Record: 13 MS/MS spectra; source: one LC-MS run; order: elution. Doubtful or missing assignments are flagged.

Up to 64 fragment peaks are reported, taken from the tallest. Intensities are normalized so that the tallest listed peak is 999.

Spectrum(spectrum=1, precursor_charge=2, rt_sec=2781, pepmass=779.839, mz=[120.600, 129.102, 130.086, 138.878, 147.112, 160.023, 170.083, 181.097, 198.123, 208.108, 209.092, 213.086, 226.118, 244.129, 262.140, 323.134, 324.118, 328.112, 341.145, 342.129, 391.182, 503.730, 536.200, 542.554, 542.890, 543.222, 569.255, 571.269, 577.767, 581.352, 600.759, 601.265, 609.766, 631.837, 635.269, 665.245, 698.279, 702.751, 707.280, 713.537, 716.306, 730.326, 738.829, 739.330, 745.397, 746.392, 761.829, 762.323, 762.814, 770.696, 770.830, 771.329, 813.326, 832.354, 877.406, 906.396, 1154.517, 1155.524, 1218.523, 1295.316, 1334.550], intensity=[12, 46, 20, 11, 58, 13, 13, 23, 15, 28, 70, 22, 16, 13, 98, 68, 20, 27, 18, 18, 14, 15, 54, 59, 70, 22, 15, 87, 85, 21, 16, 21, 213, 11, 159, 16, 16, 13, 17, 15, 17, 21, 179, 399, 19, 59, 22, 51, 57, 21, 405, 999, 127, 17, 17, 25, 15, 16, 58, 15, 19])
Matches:
* QPDPDENKPM(+15.99)EDK | 99%
Fragment annotation: 771.33 [prec-NH3 2+] | 770.83 [prec-H2O 2+] | 609.77 [y10 2+] | 635.27 [y5] | 262.14 [y2] | 571.27 [y5-CH4SO] | 577.77 [y10-CH4SO 2+] | 209.09 [b2-NH3] | 323.13 [b3-H2O] | 1218.52 [y10] | 147.11 [y1] | 536.20 [b5-NH3] | 129.10 [y1-H2O] | 208.11 [b2-H2O] | 328.11 [int. DPD] | 906.40 [b8-H2O] | 213.09 [int. PD] | 601.27 [y10-H2O 2+ isotope] | 130.09 [y1-NH3] | 324.12 [b3-NH3] | 341.15 [b3] | 342.13 [int. PDE] | 877.41 [y7] | 600.76 [y10-H2O 2+] | 226.12 [b2] | 698.28 [b12-NH3 2+] | 665.25 [b6-NH3] | 503.73 [y8 2+] | 198.12 [a2] | 391.18 [y3] | 244.13 [y2-H2O]

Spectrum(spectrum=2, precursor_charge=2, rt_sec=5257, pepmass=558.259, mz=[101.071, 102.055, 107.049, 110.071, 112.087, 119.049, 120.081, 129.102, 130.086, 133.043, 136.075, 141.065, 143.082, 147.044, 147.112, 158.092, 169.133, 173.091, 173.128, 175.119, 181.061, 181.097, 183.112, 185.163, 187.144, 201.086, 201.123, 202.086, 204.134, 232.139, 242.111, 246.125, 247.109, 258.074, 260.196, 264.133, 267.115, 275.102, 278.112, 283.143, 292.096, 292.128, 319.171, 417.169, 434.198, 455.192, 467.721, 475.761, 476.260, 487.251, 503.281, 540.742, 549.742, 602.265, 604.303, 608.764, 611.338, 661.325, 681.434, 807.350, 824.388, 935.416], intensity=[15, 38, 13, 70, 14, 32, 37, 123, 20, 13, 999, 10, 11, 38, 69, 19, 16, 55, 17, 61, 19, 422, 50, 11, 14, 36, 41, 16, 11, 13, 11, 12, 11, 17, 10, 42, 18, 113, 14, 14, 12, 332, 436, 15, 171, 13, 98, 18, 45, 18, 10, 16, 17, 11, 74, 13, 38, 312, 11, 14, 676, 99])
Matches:
* YQYGGLN(+0.98)SGR | 99%
Fragment annotation: 136.08 [imm. Y] | 824.39 [y8] | 319.17 [y3] | 292.13 [b2] | 661.33 [y7] | 434.20 [y4] | 275.10 [b2-NH3] | 935.42 [y9-NH3] | 467.72 [y9-H2O 2+] | 604.30 [y6] | 175.12 [y1] | 264.13 [a2] | 158.09 [y1-NH3] | 549.74 [prec-NH3 2+] | 417.17 [y4-NH3] | 101.07 [imm. Q] | 112.09 [imm. R-NH3] | 278.11 [int. YGG] | 232.14 [y2] | 455.19 [b3]

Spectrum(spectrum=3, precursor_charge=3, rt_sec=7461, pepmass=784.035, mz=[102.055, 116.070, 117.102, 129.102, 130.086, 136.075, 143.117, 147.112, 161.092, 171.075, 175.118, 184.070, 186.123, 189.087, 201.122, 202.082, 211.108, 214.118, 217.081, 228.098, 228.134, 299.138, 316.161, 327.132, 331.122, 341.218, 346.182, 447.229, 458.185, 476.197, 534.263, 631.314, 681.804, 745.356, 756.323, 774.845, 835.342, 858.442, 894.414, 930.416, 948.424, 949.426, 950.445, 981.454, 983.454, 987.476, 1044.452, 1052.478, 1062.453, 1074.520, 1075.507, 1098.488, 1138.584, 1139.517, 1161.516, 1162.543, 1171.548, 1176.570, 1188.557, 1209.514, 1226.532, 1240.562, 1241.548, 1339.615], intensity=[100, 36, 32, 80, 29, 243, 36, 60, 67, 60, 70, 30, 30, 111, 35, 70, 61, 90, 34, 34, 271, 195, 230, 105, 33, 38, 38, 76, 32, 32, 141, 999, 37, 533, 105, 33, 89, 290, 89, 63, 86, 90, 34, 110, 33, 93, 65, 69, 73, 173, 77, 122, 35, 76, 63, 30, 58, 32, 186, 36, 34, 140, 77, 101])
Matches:
* STGTETGSNINVNSELNPSTGNR isolated at M+1 | 90%
Fragment annotation: 631.31 [y6] | 745.36 [y7] | 858.44 [y8] | 228.13 [int. NI] | 316.16 [y6 2+] | 1188.56 [y11] | 1074.52 [y10] | 534.26 [y5] | 189.09 [b2] | 102.06 [imm. E] | 987.48 [y9] | 949.43 [b10 isotope] | 214.12 [int. NV] | 835.34 [b9] | 948.42 [b10] | 447.23 [y4] | 202.08 [int. SN] | 175.12 [y1] | 161.09 [a2] | 1044.45 [b11-H2O] | 930.42 [b10-H2O] | 171.08 [b2-H2O] | 346.18 [y3] | 228.10 [b3-H2O] | 217.08 [int. SE] | 331.12 [int. NSE] | 458.19 [b5-H2O] | 476.20 [b5] | 184.07 [int. SN-H2O] | 186.12 [int. NV-CO]

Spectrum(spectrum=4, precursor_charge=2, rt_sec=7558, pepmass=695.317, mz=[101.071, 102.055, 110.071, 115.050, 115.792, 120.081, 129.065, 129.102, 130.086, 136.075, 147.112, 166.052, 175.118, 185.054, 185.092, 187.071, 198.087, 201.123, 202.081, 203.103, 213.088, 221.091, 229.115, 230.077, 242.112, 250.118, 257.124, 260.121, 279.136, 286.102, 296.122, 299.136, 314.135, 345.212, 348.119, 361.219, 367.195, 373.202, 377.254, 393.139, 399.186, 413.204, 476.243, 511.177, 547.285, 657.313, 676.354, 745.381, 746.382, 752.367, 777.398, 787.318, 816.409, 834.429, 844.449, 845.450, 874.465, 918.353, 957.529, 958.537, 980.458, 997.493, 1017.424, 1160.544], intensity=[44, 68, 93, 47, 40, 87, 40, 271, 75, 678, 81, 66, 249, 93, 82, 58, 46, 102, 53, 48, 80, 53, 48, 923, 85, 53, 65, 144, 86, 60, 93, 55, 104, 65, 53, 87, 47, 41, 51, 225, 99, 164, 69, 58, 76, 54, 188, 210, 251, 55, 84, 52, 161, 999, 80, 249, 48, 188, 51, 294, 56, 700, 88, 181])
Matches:
* NN(+0.98)YYGTSIDSVR | 55%
* N(+0.98)NYYGTSIDSVR | 40%
Fragment annotation under the best match: 834.43 [y8] | 230.08 [b2] | 997.49 [y9] | 136.08 [imm. Y] | 175.12 [y1] | 393.14 [b3] | 676.35 [y6] | 1160.54 [y10] | 816.41 [y8-H2O] | 201.12 [int. SI] | 361.22 [y3] | 777.40 [y7] | 476.24 [y4] | 980.46 [y9-NH3] | 202.08 [a2] | 221.09 [int. YG]

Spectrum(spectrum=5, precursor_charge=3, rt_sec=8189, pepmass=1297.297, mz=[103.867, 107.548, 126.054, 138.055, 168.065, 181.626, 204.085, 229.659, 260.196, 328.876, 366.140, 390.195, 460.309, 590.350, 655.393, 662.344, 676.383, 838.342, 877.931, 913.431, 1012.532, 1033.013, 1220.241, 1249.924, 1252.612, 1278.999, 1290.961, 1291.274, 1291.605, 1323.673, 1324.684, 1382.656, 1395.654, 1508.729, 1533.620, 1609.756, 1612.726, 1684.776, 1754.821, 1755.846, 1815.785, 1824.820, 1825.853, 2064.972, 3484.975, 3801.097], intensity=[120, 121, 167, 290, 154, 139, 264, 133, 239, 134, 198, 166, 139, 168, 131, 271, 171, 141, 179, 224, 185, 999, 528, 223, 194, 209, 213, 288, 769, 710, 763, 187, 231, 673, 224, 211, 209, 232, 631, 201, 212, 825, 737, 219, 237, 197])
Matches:
* GSSPQNTTTPKPSVEGQQPAAAAAC(+57.02)EPVDHAQSESILK isolated at M+1 | 55%
Fragment annotation: 1033.01 [y20 2+] | 1291.61 [prec-NH3 3+ isotope] | 1324.68 [y12 isotope] | 1825.85 [y17] | 1323.67 [y12] | 1754.82 [y16] | 1291.27 [prec-NH3 3+] | 662.34 [y12 2+] | 260.20 [y2] | 1395.65 [y27 2+] | 913.43 [y17 2+] | 2064.97 [y20] | 1290.96 [prec-H2O 3+] | 1612.73 [y14] | 1382.66 [b14] | 1012.53 [y9] | 676.38 [y6] | 460.31 [y4]

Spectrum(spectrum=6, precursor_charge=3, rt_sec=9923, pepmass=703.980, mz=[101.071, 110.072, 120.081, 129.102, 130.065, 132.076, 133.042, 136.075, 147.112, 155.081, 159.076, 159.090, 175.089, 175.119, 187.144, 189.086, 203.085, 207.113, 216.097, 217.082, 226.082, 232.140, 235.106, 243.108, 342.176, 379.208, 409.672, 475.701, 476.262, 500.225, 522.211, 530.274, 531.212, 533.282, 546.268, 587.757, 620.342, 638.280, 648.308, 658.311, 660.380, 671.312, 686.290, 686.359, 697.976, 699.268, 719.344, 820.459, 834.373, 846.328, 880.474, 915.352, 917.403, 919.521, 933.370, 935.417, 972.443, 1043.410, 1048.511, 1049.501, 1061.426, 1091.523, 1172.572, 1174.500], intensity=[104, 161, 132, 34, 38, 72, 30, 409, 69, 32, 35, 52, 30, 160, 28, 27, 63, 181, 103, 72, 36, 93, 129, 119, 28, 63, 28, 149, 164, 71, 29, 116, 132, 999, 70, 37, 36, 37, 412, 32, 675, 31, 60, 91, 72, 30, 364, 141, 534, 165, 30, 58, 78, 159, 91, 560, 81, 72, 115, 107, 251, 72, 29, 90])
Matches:
* YAQHWC(+57.02)SQLTDADGPFGR isolated at M+1 | 90%
Fragment annotation: 533.28 [y5] | 935.42 [y9] | 834.37 [y8] | 648.31 [y6] | 136.08 [imm. Y] | 719.34 [y7] | 1061.43 [b8] | 207.11 [a2] | 846.33 [b6] | 476.26 [y4] | 110.07 [imm. H] | 175.12 [y1] | 120.08 [imm. F] | 531.21 [b8 2+] | 235.11 [b2] | 1048.51 [y10] | 101.07 [imm. Q] | 216.10 [int. SQ] | 232.14 [y2] | 933.37 [b7] | 1174.50 [b9] | 917.40 [y9-H2O] | 1043.41 [b8-H2O] | 697.98 [prec-NH3 3+] | 217.08 [int. TD] | 500.23 [b4] | 379.21 [y3] | 915.35 [b7-H2O] | 159.09 [imm. W] | 638.28 [b10 2+] | 587.76 [b9 2+] | 155.08 [int. GP] | 133.04 [imm. C(cam)] | 522.21 [b8-H2O 2+] | 189.09 [int. TD-CO]

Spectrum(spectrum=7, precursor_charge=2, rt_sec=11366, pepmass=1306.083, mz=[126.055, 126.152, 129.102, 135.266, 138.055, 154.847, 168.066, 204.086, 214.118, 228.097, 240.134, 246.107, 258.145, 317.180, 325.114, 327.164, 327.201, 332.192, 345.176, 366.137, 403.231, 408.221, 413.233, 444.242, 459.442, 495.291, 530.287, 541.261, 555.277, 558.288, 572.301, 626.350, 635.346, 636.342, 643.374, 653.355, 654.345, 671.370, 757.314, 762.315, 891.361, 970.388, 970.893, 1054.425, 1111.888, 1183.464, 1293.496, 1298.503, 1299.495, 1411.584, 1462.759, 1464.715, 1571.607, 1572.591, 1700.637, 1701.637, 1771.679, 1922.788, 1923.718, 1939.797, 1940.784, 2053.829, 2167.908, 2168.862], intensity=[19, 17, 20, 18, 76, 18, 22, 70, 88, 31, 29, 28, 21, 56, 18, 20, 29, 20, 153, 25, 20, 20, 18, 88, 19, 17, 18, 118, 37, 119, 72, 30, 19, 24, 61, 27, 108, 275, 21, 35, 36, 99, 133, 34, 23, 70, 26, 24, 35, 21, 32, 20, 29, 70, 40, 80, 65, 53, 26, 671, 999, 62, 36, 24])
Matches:
* STGVVNIPAAEC(+57.02)LDEYEDDEAGQK isolated at M+1 | 90%
Fragment annotation: 1939.80 [y17] | 671.37 [b7] | 345.18 [b4] | 970.89 [y17 2+ isotope] | 558.29 [b6] | 541.26 [b6-NH3] | 654.35 [b7-NH3] | 970.39 [y17 2+] | 444.24 [b5] | 214.12 [int. VN] | 1701.64 [y14 isotope] | 1183.46 [y10] | 1771.68 [y15] | 643.37 [a7] | 317.18 [a4] | 1922.79 [y17-NH3] | 1700.64 [y14] | 891.36 [y8] | 762.32 [y7] | 1054.43 [y9] | 228.10 [b3-H2O] | 327.20 [int. VNI] | 240.13 [int. PAA] | 1571.61 [y13] | 246.11 [b3] | 653.36 [b7-H2O] | 1298.50 [y11] | 258.15 [y2-NH3] | 1411.58 [y12] | 327.16 [b4-H2O] | 129.10 [y1-H2O] | 403.23 [y4] | 332.19 [y3] | 530.29 [a6]

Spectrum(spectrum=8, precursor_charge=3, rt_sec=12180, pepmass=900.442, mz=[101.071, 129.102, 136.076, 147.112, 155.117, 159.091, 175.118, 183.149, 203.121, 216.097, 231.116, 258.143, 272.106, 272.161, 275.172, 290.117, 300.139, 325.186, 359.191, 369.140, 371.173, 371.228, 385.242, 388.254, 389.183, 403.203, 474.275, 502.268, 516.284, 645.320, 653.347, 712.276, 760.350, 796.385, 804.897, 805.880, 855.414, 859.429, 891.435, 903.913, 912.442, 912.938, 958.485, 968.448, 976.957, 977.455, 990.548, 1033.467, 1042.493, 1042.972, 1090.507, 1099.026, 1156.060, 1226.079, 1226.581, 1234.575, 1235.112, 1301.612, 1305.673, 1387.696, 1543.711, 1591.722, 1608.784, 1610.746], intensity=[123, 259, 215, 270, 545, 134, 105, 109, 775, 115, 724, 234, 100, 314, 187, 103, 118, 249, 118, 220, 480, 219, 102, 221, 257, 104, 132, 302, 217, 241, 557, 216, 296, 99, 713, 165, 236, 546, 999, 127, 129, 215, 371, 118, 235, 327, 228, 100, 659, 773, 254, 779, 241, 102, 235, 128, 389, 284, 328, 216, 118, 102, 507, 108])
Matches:
* VMSAILMENTPGSENHEDIELLQK isolated at M+1 | 90%
Fragment annotation: 1099.03 [y19 2+] | 203.12 [a2] | 231.12 [b2] | 804.90 [y14 2+] | 1042.49 [y18 2+] | 1608.78 [y14] | 371.17 [b4-H2O] | 977.46 [y17 2+ isotope] | 272.16 [int. SAI] | 502.27 [b5] | 147.11 [y1] | 129.10 [y1-H2O] | 389.18 [b4] | 855.41 [y15 2+] | 1226.58 [b12-H2O] | 976.96 [y17 2+] | 258.14 [y2-NH3] | 388.25 [y3] | 371.23 [y3-NH3] | 912.94 [y16 2+ isotope] | 275.17 [y2] | 474.28 [a5] | 912.44 [y16 2+] | 101.07 [imm. Q] | 300.14 [b3-H2O] | 968.45 [y17-NH3 2+] | 216.10 [int. NT] | 403.20 [int. MSAI] | 290.12 [int. MSA] | 1226.08 [y22-NH3 2+] | 385.24 [int. SAIL] | 1033.47 [y18-H2O 2+] | 272.11 [int. MSA-H2O] | 796.39 [y14-NH3 2+]

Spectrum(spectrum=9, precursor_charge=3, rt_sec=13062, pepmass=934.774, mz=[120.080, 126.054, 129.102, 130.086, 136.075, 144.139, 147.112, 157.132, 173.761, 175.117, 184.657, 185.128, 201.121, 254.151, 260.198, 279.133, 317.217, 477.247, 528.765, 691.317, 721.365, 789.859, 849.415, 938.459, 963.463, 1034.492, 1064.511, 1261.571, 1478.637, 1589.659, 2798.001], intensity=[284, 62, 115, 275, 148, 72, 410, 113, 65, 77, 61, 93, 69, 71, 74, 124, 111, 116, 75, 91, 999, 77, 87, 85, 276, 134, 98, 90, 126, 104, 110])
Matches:
* IAFNSYELGSLQAEDEANQPFC(+57.02)AVK isolated at M+1 | 90%
Fragment annotation: 721.37 [y6] | 147.11 [y1] | 120.08 [imm. F] | 963.46 [y8] | 130.09 [y1-NH3] | 136.08 [imm. Y] | 1034.49 [y9] | 1478.64 [y13] | 477.25 [y4] | 129.10 [y1-H2O] | 157.13 [a2] | 317.22 [y3] | 1589.66 [y14-NH3] | 1064.51 [b10-H2O] | 185.13 [b2] | 849.42 [y7] | 938.46 [b8] | 201.12 [int. SL]

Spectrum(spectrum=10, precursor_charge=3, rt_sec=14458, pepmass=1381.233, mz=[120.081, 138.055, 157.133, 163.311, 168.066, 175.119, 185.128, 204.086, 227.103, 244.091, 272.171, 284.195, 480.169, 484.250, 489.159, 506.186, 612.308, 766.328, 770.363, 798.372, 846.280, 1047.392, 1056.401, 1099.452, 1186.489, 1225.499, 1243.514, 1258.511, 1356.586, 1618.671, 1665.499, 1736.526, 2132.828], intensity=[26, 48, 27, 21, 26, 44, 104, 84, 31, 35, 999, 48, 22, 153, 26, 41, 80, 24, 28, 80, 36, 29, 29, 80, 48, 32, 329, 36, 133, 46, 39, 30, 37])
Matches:
* ALVPEMEDEDEEDDSEDAINEFDFLGSGEDGEGAPDPR isolated at M+1 | 90%
Fragment annotation: 272.17 [y2] | 1243.51 [y13] | 484.25 [y4] | 1356.59 [y14] | 185.13 [b2] | 612.31 [y6] | 1099.45 [y11] | 798.37 [y8] | 1186.49 [y12] | 284.20 [b3] | 175.12 [y1] | 506.19 [int. NEFD] | 2132.83 [b19] | 1258.51 [b11] | 244.09 [int. NE] | 1225.50 [y13-H2O] | 227.10 [int. PE] | 157.13 [a2] | 120.08 [imm. F]

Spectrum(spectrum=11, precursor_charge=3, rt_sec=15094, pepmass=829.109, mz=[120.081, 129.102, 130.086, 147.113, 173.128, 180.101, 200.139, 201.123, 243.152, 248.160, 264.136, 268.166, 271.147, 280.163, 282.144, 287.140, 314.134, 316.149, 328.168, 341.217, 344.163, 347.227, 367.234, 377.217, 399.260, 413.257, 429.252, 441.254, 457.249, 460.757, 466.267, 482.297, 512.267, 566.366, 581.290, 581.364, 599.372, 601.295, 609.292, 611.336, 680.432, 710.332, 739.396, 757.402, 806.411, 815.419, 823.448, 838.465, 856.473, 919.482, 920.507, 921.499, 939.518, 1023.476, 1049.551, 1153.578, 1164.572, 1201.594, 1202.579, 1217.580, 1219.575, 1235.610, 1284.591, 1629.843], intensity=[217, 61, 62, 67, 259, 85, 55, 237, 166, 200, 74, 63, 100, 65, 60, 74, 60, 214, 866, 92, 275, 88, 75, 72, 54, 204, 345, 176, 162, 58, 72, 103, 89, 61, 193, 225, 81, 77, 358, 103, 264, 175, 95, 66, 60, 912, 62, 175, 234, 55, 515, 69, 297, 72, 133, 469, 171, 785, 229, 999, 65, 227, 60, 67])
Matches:
* TVDLTVQVPPSIADEPTDFLVTK | 99%
Fragment annotation: 815.42 [y15 2+] | 920.51 [y8] | 173.13 [a2] | 201.12 [b2] | 856.47 [b8] | 1235.61 [y11] | 120.08 [imm. F] | 316.15 [b3] | 248.16 [y2] | 581.29 [int. PPSIAD] | 838.47 [b8-H2O] | 1164.57 [y10] | 1049.55 [y9] | 611.34 [b6-H2O] | 739.40 [b7-H2O] | 512.27 [b5-H2O] | 347.23 [y3] | 466.27 [int. PPSIA] | 1629.84 [y15] | 147.11 [y1] | 757.40 [b7] | 130.09 [y1-NH3] | 823.45 [y7] | 129.10 [y1-H2O] | 314.13 [int. PTD] | 806.41 [y15-H2O 2+] | 282.14 [int. PPS] | 460.76 [y8 2+]

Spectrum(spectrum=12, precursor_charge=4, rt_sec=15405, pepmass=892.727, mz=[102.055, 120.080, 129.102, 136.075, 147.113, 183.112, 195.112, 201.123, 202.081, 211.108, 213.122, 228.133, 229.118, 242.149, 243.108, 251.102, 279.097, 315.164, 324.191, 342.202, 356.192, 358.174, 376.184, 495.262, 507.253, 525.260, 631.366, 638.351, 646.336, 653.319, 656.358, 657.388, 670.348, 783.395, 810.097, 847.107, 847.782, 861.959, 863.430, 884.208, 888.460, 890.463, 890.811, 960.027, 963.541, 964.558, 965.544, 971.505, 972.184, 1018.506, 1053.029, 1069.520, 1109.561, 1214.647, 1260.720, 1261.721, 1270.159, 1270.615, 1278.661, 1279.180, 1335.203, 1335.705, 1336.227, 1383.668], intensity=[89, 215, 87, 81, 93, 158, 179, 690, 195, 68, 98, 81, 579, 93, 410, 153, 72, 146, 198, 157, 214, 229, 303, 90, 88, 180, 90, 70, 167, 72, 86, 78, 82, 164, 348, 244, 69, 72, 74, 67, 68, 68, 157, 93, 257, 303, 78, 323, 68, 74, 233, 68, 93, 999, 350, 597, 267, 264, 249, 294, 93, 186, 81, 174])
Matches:
* EVLSNINQLQPLIATHADLLLNSASQHSPDSLK isolated at M+1 | 90%
Fragment annotation: 1214.65 [y23 2+] | 201.12 [a2] | 229.12 [b2] | 243.11 [int. NQ] | 810.10 [y23 3+] | 1270.16 [y24-NH3 2+] | 1270.62 [y12] | 1278.66 [y24 2+] | 1053.03 [y20 2+] | 356.19 [int. INQ] | 324.19 [b3-H2O] | 202.08 [int. SN] | 1335.71 [y25 2+ isotope] | 525.26 [b5-H2O] | 1383.67 [y13] | 646.34 [y6] | 783.40 [y7] | 342.20 [b3] | 315.16 [y6-NH3 2+] | 1335.20 [y25 2+] | 147.11 [y1] | 242.15 [int. QL] | 1109.56 [y21 2+] | 102.06 [a1] | 129.10 [y1-H2O] | 656.36 [b6] | 228.13 [int. NI] | 638.35 [b6-H2O] | 1069.52 [y10] | 211.11 [b2-H2O] | 890.46 [y25 3+]

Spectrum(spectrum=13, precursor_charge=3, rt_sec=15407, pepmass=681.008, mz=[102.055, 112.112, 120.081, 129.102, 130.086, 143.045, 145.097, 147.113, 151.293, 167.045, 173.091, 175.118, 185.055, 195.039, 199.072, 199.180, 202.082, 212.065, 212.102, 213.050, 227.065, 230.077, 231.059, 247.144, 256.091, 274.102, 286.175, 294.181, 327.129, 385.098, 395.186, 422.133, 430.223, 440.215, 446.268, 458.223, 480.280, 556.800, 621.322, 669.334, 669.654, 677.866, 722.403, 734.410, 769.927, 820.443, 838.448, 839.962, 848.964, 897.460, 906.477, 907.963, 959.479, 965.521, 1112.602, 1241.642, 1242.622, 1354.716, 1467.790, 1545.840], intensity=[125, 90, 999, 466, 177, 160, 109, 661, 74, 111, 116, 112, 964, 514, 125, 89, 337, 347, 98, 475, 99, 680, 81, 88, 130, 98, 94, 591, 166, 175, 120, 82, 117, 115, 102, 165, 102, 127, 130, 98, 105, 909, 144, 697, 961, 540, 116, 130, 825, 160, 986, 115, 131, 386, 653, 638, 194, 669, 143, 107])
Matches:
* DNN(+0.98)GTALLEFDKELSVFK | 99%
Fragment annotation: 120.08 [imm. F] | 906.48 [y16 2+] | 769.93 [y13 2+] | 677.87 [y11 2+] | 848.96 [y15 2+] | 734.41 [y12 2+] | 230.08 [b2] | 1354.72 [y11] | 147.11 [y1] | 1112.60 [y9] | 1241.64 [y10] | 294.18 [y2] | 820.44 [y14 2+] | 213.05 [b2-NH3] | 129.10 [y1-H2O] | 965.52 [y8] | 212.07 [b2-H2O] | 202.08 [a2] | 130.09 [y1-NH3] | 385.10 [b4-NH3] | 897.46 [y16-H2O 2+] | 722.40 [y6] | 1467.79 [y12] | 621.32 [y10 2+] | 256.09 [int. N(+0.98)GT-H2O] | 839.96 [y15-H2O 2+] | 556.80 [y9 2+] | 102.06 [imm. E] | 173.09 [int. TA] | 145.10 [int. TA-CO] | 480.28 [y4] | 274.10 [int. N(+0.98)GT] | 286.18 [int. TAL] | 247.14 [int. VF]

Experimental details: The sample analysed here came from Homo sapiens. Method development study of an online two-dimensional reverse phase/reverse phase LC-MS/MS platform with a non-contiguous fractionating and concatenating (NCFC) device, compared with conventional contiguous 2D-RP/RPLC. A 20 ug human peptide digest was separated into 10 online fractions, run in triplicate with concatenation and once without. Experimental condition: fraction: 08. The protein sample was treated with trypsin for digestion. Fragmentation: HCD.